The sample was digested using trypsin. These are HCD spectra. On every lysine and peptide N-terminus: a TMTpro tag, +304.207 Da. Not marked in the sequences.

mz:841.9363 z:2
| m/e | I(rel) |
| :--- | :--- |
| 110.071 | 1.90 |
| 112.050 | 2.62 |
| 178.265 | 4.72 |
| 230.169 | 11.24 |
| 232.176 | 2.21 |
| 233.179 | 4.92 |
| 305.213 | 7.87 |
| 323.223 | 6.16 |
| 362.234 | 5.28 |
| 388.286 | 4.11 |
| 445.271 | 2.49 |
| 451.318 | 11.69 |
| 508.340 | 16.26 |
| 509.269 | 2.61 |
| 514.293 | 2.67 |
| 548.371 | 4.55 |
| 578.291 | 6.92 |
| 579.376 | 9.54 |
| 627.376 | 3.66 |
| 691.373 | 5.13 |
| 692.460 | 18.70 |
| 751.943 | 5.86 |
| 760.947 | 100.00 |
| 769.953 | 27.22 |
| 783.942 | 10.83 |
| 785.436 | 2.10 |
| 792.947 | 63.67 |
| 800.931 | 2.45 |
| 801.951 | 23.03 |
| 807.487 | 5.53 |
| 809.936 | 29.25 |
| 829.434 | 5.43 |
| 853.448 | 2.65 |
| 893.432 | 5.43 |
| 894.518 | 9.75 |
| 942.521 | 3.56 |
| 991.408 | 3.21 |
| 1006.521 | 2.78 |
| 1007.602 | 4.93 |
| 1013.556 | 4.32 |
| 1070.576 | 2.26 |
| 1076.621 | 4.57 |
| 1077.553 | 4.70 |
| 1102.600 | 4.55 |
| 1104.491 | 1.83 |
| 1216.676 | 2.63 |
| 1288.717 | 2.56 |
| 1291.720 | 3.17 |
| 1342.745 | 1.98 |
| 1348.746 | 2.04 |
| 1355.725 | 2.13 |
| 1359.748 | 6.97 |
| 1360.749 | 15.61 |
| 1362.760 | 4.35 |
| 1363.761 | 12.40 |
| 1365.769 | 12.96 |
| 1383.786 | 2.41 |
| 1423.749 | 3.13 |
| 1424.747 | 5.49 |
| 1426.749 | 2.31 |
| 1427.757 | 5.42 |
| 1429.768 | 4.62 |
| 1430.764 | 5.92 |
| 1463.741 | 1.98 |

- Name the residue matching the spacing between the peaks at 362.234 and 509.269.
  That is a gap of 147.035, so it matches methionine (M) with oxidation (residue mass 147.035).

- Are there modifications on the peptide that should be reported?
  Yes. Mods: oxidation on M2 and phosphorylation on S3.

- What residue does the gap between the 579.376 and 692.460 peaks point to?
  It works out to 113.084, which fits leucine or isoleucine (L/I) (residue mass 113.084).

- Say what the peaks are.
  y1 = 451.318; y2 = 508.340; y3 = 579.376; y4 = 692.460; y5 = 807.487; y6 = 894.518; y7 = 1007.602; b1 = 362.234; b2 = 509.269; b6 = 991.408; b7 = 1104.491; y8-H3PO4 = 1076.621; b2-CH4SO = 445.271; b3-H3PO4 = 578.291; b4-H3PO4 = 691.373; b6-H3PO4 = 893.432; b7-H3PO4 = 1006.521; b8-H3PO4 = 1077.553; p-H3PO4 2+ = 792.947; p-CH4SO 2+ = 809.936; whole tag = 305.213

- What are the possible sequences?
  GM[+15.9949]S[+79.9663]ISDLAGK, probability 0.99